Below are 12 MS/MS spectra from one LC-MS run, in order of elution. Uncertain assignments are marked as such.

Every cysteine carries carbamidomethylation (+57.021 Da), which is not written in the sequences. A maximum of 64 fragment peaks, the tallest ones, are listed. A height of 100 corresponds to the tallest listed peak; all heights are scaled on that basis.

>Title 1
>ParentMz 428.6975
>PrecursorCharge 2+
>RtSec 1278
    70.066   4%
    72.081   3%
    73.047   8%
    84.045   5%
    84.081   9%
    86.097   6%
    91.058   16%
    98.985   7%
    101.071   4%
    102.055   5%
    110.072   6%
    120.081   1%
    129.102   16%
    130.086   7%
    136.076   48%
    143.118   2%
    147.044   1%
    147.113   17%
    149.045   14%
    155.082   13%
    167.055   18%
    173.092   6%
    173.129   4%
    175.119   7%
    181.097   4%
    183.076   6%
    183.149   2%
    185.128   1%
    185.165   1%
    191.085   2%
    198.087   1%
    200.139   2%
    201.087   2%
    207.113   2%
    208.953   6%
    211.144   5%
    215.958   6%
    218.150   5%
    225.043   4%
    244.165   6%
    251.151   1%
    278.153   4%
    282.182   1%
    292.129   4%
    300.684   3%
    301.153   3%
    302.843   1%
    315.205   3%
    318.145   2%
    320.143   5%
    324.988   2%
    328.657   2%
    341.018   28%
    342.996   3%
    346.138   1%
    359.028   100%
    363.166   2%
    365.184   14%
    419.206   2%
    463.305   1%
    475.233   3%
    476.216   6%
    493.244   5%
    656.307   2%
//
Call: EAYQSMK
Confidence: confident, 99%
Calculated mass: 855.3797 Da
Share of listed intensity explained: 35%
Protein match: Dehydrogenase/reductase SDR family member 11 (Dhrs11, Q3U0B3)
Position in protein: 131-137
Protein's organism: Mus musculus
Order not fixed by the main ion series: E1-A2
Marked peaks: 84.05 imm. E-H2O; 84.08 imm. K-NH3; 101.07 imm. Q; 102.06 a1; 129.10 y1-H2O; 130.09 y1-NH3; 136.08 imm. Y; 147.11 y1; 173.09 a2; 183.08 b2-H2O; 201.09 b2; 278.15 y2; 320.14 y5-NH3++; 328.66 y5++; 346.14 b3-H2O; 363.17 int. AYQ; 365.18 y3; 475.23 y4-H2O; 476.22 y4-NH3; 493.24 y4; 656.31 y5

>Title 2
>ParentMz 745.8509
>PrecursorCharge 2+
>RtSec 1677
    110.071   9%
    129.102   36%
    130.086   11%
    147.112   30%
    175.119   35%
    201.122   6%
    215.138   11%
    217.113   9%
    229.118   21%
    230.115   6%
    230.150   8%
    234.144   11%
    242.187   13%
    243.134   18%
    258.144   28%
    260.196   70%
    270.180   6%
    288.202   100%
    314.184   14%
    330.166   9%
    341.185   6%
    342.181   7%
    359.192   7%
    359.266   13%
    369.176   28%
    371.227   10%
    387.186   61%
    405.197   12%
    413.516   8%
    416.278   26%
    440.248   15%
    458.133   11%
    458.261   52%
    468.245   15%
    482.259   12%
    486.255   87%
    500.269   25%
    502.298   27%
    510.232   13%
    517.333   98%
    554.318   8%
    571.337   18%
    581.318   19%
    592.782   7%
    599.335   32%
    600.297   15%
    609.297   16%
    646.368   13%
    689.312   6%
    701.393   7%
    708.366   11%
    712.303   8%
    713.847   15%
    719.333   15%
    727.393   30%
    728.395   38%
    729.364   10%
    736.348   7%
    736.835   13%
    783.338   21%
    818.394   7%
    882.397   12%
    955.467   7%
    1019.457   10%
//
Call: IETQHVAAM(+15.99)EMSK
Confidence: leaning, 80%
Lower-ranked matches: IETQHVAAMEM(+15.99)SK [doubtful, 20%]
Protein match: Hexokinase HKDC1 (Hkdc1, Q91W97)
Position in protein: 334-346
Protein's organism: Mus musculus
Marked peaks (best match): 110.07 imm. H; 129.10 y1-H2O; 130.09 y1-NH3; 147.11 y1; 215.14 a2; 234.14 y2; 243.13 b2; 510.23 y9++; 609.30 b5; 689.31 y12++; 708.37 b6; 712.30 y6; 713.85 precursor-CH4SO++; 719.33 y7-CH4SO; 736.84 precursor-H2O++; 783.34 y7; 882.40 y8; 955.47 y9-CH4SO; 1019.46 y9

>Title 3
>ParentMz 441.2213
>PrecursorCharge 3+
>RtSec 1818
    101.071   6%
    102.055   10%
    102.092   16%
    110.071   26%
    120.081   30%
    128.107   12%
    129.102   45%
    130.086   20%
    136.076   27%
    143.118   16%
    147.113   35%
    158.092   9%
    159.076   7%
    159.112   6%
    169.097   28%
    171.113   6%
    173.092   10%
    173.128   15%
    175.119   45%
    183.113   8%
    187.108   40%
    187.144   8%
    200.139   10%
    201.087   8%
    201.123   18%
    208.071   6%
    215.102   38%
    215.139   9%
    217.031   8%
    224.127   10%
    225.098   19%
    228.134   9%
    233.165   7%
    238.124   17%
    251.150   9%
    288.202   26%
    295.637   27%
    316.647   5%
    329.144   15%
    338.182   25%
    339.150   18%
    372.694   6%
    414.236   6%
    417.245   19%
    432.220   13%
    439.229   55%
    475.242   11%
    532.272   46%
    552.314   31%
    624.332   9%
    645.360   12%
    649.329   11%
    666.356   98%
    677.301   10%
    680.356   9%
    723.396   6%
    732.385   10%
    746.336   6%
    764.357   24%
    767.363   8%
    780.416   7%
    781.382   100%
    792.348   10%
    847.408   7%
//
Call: SHIHDSLDELR
Confidence: confident, 99%
Calculated mass: 1320.6422 Da
Share of listed intensity explained: 28%
Protein match: Interferon induced protein with tetratricopeptide repeats 1B like 2 (Ifit1bl2, Q3U687)
Position in protein: 17-27
Protein's organism: Mus musculus
Order not fixed by the main ion series: S1-H2
Marked peaks: 102.06 imm. E; 110.07 imm. H; 158.09 y1-NH3; 175.12 y1; 225.10 b2; 238.12 b4++; 288.20 y2; 295.64 b5++; 338.18 b3; 339.15 b6++; 417.25 y3; 475.24 b4; 532.27 y4; 645.36 y5; 677.30 b6; 732.39 y6; 847.41 y7

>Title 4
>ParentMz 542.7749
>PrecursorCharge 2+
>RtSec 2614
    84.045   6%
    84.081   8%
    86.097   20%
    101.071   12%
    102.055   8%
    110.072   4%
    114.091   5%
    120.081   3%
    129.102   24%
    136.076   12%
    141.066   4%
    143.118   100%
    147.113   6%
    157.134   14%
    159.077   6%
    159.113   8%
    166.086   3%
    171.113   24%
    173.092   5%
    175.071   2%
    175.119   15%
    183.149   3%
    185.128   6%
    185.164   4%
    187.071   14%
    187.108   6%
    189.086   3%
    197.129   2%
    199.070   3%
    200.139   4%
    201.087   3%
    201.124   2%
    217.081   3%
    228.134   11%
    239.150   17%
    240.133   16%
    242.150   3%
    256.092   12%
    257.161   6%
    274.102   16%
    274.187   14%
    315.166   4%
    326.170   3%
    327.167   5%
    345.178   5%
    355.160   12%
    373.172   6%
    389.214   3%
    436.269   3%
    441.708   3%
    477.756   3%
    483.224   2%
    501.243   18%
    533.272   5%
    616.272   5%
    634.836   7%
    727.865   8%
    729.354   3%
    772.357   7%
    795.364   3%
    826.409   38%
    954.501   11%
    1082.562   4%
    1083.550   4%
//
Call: ALQGYYDVR
Confidence: confident, 99%
Calculated mass: 1083.5349 Da
Share of listed intensity explained: 20%
Protein match: Serine hydrolase-like protein (Serhl, Q9EPB5)
Position in protein: 240-248
Protein's organism: Mus musculus
Order not fixed by the main ion series: A1-L2, G4-Y5
Marked peaks: 84.05 imm. Q-NH3; 86.10 imm. L/I; 101.07 imm. Q; 136.08 imm. Y; 157.13 a2; 175.12 y1; 185.13 b2; 257.16 y2-NH3; 274.19 y2; 389.21 y3; 441.71 y7-H2O++; 533.27 b5; 772.36 y6
Further peaks fit a co-eluting peptide: AVGESVQKPLDYYR/3 at m/z 542.28, with 171.11 b2; 228.13 b3; 501.24 y3; 616.27 y4; 729.35 y5; 826.41 y6; 954.50 y7; 1082.56 y8

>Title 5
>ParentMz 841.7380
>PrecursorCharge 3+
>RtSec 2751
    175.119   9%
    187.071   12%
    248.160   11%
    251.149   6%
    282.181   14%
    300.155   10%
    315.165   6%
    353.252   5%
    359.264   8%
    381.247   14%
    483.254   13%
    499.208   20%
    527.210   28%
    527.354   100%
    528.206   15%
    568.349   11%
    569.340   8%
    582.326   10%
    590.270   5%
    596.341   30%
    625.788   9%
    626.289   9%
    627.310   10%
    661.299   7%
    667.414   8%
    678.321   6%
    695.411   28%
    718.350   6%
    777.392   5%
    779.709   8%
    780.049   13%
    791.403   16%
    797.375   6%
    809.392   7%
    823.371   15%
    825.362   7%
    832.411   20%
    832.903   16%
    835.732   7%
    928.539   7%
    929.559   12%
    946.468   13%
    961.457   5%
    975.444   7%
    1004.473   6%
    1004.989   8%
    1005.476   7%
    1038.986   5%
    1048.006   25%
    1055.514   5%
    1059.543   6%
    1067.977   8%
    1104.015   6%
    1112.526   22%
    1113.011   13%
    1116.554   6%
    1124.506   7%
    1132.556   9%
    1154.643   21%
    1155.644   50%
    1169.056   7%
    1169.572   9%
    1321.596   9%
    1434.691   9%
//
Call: GELESSDQVREHTSHLEAELEK
Confidence: fairly confident, 90%
Calculated mass: 2522.1885 Da
Share of listed intensity explained: 18%
Protein match: Ribosome-binding protein 1 (Rrbp1, Q99PL5)
Position in protein: 1385-1406
Protein's organism: Mus musculus
Order not fixed by the main ion series: G1-E2, S6-T13, S14-L16, E17-E19, E21-K22
Marked peaks: 187.07 b2; 300.16 b3; 718.35 y6; 779.71 y20+++; 780.05 y20+++ isotope; 835.73 precursor-H2O+++; 1004.47 y17++; 1038.99 y18-H2O++; 1048.01 y18++; 1055.51 y9; 1067.98 b19++; 1104.02 y19-NH3++; 1112.53 y19++; 1124.51 b20++; 1169.06 y20++

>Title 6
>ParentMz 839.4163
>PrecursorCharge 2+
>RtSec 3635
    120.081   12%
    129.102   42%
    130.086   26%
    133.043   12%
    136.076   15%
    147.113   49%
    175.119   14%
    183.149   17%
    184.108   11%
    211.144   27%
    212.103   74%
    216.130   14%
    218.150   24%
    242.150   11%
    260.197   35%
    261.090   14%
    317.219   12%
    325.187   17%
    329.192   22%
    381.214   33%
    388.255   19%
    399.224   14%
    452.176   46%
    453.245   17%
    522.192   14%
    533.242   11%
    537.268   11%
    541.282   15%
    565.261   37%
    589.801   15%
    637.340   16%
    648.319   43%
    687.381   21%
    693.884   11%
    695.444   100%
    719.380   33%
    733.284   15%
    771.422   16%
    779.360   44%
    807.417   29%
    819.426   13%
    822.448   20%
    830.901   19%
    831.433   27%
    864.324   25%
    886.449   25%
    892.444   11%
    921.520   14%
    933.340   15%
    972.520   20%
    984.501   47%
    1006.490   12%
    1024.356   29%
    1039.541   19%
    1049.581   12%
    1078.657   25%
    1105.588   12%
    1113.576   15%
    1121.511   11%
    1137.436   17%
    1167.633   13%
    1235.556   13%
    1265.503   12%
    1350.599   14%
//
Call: (-17.03)-QEPNLQVDHM(+15.99)NLLK
Confidence: confident, 99%
Calculated mass: 1676.8192 Da
Share of listed intensity explained: 34%
Protein match: Nucleobindin-1 (Nucb1, Q02819)
Position in protein: 122-135
Protein's organism: Mus musculus
Order not fixed by the main ion series: Q1-E2, P3-N4, Q6-V7, H9-L12
Marked peaks: 129.10 y1-H2O; 130.09 y1-NH3; 147.11 y1; 260.20 y2; 325.19 int. PNL; 452.18 b4; 453.25 int. PNLQ; 537.27 a5; 565.26 b5; 687.38 y12-CH4SO++; 719.38 y12++; 771.42 y6; 807.42 precursor-CH4SO++; 822.45 y7-CH4SO; 830.90 precursor-NH3++; 886.45 y7; 921.52 y8-CH4SO; 1049.58 y9-CH4SO; 1113.58 y9

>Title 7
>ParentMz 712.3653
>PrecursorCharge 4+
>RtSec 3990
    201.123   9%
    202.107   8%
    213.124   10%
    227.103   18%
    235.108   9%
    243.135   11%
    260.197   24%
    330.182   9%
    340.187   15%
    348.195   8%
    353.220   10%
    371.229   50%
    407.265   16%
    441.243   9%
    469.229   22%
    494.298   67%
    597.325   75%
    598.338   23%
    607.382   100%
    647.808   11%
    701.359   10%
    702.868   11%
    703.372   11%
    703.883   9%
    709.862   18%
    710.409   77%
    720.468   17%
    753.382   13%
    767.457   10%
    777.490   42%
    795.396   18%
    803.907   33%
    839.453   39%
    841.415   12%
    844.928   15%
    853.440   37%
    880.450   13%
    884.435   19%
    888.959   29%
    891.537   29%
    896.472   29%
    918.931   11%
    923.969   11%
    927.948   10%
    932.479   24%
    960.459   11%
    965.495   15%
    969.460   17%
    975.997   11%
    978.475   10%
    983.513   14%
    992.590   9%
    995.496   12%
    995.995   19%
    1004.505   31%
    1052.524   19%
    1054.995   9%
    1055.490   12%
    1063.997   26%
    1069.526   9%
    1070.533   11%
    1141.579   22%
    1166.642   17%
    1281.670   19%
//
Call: KIEPELEGSSAVTSHDSSTNGLISFIK
Confidence: confident, 99%
Calculated mass: 2845.4345 Da
Share of listed intensity explained: 90%
Protein match: Glucose-6-phosphate isomerase (Gpi, P06745)
Position in protein: 524-550
Protein's organism: Mus musculus
Order not fixed by the main ion series: K1-E3, P4-E5, I26-K27
Marked peaks: 201.12 int. VT; 227.10 int. EP; 235.11 int. SF; 243.14 int. IE; 260.20 y2; 330.18 int. ISF-H2O; 340.19 int. IEP; 348.20 int. ISF; 353.22 b3-H2O; 371.23 b3; 407.27 y3; 469.23 int. IEPE; 494.30 y4; 597.33 b5; 607.38 y5; 701.36 y13-NH3++; 709.86 y13++; 710.41 b6; 720.47 y6; 753.38 y14++; 777.49 y7; 795.40 y15-NH3++; 803.91 y15++; 839.45 b7; 844.93 y16-NH3++; 853.44 y16++; 880.45 y17-NH3++; 884.44 b17++; 888.96 y17++; 891.54 y8; 896.47 b8; 918.93 b18-H2O++; 923.97 y18-NH3++; 927.95 b18++; 932.48 y18++; 965.50 b9-H2O; 969.46 b19-H2O++; 976.00 y19++; 978.48 b19++; 983.51 b9; 992.59 y9; 995.50 y20-H2O++; 996.00 y20-NH3++; 1004.51 y20++; 1052.52 b10-H2O; 1055.00 b21-H2O++; 1055.49 b21-NH3++; 1064.00 b21++; 1070.53 b10; 1141.58 b11; 1166.64 y11; 1281.67 y12

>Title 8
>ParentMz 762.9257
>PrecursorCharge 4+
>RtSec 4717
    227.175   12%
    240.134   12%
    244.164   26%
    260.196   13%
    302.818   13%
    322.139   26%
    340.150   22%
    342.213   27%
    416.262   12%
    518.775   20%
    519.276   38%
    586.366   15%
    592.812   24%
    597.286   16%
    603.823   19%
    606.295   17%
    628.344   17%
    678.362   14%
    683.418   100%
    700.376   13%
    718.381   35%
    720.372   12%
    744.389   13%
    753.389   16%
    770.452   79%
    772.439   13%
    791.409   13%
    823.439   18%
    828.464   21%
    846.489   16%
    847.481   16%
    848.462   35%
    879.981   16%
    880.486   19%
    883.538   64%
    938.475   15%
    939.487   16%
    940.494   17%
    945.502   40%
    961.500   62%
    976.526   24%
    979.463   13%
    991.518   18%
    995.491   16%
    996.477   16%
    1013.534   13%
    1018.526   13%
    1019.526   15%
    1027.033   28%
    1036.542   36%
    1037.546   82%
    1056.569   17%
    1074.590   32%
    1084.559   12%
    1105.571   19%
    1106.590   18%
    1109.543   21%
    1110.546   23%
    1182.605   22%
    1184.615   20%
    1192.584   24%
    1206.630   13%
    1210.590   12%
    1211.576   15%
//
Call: FVEKPQVFVSNKINAGMYILSPAVLQR
Confidence: fairly confident, 90%
Calculated mass: 3047.6630 Da
Share of listed intensity explained: 31%
Protein match: Mannose-1-phosphate guanylyltransferase catalytic subunit beta (Gmppb, Q8BTZ7)
Position in protein: 159-185
Protein's organism: Mus musculus
Order not fixed by the main ion series: F1-V7, F8-V9, S10-G16, A23-V24, L25-R27
Marked peaks: 342.21 y6++; 416.26 y3; 586.37 y5; 683.42 y6; 770.45 y7; 828.46 b7; 879.98 b16++; 880.49 b16++ isotope; 883.54 y8; 945.50 b17++; 1018.53 b18-NH3++; 1027.03 b18++; 1074.59 b9

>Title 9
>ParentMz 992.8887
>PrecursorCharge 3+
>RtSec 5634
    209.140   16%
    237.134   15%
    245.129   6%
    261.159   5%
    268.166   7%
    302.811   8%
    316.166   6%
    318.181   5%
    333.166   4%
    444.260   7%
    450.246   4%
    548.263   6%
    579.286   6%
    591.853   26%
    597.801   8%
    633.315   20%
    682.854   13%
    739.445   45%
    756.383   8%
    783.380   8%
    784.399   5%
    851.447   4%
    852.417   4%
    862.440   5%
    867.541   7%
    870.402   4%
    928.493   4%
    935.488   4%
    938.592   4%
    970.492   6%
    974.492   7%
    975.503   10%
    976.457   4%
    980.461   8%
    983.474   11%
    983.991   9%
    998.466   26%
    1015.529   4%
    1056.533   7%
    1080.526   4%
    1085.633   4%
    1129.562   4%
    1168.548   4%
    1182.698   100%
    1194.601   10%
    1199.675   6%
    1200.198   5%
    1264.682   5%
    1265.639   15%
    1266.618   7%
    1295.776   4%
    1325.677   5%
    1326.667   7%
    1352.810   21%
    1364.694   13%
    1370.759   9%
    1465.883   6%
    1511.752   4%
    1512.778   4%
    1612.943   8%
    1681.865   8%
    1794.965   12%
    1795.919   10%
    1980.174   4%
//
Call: HVNVEGFSQPVAVFLGIPFAKPPLGSLR
Confidence: confident, 99%
Calculated mass: 2975.6385 Da
Share of listed intensity explained: 77%
Protein match: Carboxylesterase 1F (Ces1f, Q91WU0)
Position in protein: 37-64
Protein's organism: Mus musculus
Order not fixed by the main ion series: H1-V2, N3-V4, G6-F7, P22-R28
Marked peaks: 209.14 a2; 237.13 b2; 245.13 int. PF; 261.16 int. FL; 268.17 int. PVA; 316.17 int. PFA; 318.18 int. AVF; 333.17 b3-H2O; 444.26 int. PFAK; 450.25 b4; 548.26 b10++; 579.29 b5; 591.85 y11++; 597.80 b11++; 633.32 b12++; 682.85 b13++; 739.45 y7; 756.38 b14++; 783.38 b7; 867.54 y8; 870.40 b8; 938.59 y9; 980.46 b9-H2O; 998.47 b9; 1085.63 y10; 1182.70 y11; 1194.60 b11; 1199.68 y23++; 1264.68 b24-NH3++; 1265.64 b12; 1295.78 y12; 1352.81 y13; 1364.69 b13; 1370.76 y26++; 1465.88 y14; 1511.75 b14; 1612.94 y15; 1681.87 b16; 1794.97 b17

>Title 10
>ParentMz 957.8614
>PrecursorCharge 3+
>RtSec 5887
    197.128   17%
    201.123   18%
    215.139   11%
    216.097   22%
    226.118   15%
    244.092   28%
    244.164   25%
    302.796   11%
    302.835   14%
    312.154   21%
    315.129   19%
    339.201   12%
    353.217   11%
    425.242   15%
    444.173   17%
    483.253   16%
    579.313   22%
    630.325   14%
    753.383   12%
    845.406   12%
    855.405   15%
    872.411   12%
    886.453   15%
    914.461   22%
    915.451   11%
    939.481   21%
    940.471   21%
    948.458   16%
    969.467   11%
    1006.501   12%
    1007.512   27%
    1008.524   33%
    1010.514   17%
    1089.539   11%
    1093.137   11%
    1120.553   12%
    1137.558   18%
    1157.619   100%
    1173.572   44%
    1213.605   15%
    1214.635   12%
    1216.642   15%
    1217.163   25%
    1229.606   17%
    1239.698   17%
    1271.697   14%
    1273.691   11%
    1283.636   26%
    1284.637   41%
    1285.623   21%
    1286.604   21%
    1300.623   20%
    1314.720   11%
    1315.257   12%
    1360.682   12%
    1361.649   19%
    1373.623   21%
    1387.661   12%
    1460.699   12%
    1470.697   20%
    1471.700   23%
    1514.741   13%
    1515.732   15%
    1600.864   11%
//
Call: NEAEMLAINKVFKIIPGVVDGEFLPK
Confidence: fairly confident, 90%
Calculated mass: 2870.5616 Da
Share of listed intensity explained: 27%
Protein match: Pyrethroid hydrolase Ces2e (Ces2e, Q8BK48)
Position in protein: 296-321
Protein's organism: Mus musculus
Order not fixed by the main ion series: N1-E2, M5-I8, N9-V11, K13-I15, P16-L24, P25-K26
Marked peaks: 216.10 a2; 244.09 b2; 244.16 y2; 315.13 b3; 353.22 int. PGVV; 444.17 b4; 579.31 y11++; 855.41 b8-NH3; 872.41 b8; 886.45 y8-H2O; 1157.62 y11; 1213.61 b11; 1314.72 b24++; 1360.68 b12

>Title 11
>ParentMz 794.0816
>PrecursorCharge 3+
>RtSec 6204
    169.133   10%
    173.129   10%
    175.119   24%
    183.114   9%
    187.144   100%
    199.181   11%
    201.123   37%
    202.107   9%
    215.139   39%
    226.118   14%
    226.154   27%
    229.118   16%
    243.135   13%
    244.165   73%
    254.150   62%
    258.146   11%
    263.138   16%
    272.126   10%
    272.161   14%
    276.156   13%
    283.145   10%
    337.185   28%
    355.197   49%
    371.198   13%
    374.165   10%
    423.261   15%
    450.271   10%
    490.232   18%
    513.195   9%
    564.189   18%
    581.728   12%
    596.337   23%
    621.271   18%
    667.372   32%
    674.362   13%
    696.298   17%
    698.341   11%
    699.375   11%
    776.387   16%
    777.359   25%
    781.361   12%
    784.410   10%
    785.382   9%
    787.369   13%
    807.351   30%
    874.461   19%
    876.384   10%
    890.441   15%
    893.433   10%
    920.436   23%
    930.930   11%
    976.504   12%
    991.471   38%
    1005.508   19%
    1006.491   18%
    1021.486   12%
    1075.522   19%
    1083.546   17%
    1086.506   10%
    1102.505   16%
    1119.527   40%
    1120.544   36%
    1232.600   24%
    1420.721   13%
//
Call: TLGVDFIDVATKVMIGESIDEK
Confidence: fairly confident, 90%
Calculated mass: 2379.2243 Da
Share of listed intensity explained: 36%
Protein match: Carbamoyl-phosphate synthase [ammonia], mitochondrial (Cps1, Q8C196)
Position in protein: 1270-1291
Protein's organism: Mus musculus
Order not fixed by the main ion series: T1-L2, D5-F6, I7-V9, A10-K12, G16-D20, E21-K22
Marked peaks: 187.14 a2; 215.14 b2; 244.17 a3; 254.15 b3-H2O; 258.15 y2-H2O; 272.13 int. GVD; 272.16 b3; 276.16 y2; 777.36 y7; 874.46 y16++; 890.44 y8; 1005.51 y18++; 1021.49 y9; 1083.55 y20++; 1120.54 y10; 1420.72 y13

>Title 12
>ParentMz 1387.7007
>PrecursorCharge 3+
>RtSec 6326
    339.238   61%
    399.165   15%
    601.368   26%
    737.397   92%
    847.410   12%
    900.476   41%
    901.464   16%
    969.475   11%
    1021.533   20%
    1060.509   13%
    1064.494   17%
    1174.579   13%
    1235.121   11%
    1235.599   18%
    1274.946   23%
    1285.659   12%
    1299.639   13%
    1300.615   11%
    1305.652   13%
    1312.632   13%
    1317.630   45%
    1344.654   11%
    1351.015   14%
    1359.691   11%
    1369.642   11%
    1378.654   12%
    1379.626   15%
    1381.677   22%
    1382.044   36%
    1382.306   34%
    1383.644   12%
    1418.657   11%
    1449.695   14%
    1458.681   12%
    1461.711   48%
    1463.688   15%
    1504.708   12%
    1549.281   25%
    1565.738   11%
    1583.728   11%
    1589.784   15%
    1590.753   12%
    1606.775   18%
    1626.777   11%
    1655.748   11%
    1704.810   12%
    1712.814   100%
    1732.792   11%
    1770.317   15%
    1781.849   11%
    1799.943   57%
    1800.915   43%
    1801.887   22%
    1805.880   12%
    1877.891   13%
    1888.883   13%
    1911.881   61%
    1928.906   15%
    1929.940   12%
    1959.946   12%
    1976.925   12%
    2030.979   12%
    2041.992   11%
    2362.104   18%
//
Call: LPKPWDPDDAETVVELAQDLEPLKGTEEESLDEALLR
Confidence: fairly confident, 90%
Calculated mass: 4160.0689 Da
Share of listed intensity explained: 58%
Order not fixed by the main ion series: L1-K3, P4-W5, P7-D8, A10-V14, A17-D19, L20-E21, P22-L23, G25-E27, E28-D32, E33-R37
Marked peaks: 339.24 b3; 399.17 int. PWD; 601.37 y5; 737.40 b6; 900.48 y16++; 1021.53 y18++; 1060.51 b19++; 1064.49 b9; 1174.58 y10; 1235.12 y22++; 1274.95 y34+++; 1299.64 y23++; 1381.68 precursor-H2O+++; 1382.04 precursor-NH3+++; 1461.71 y13; 1549.28 y28++; 1589.78 y14; 1606.78 y29++; 1712.81 y31++; 1770.32 y32++; 1799.94 y16; 1805.88 b16; 1911.88 y34++; 1928.91 b35-NH3++; 2362.10 b21

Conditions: Species of origin: Mus musculus. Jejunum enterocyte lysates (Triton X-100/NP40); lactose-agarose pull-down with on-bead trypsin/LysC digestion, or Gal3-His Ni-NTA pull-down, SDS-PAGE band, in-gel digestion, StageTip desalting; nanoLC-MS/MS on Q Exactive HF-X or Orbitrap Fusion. Recorded for this sample: strain: C57BL/6; material: jejunum enterocytes. Proteins were subjected to digestion with trypsin. Fragmentation by HCD.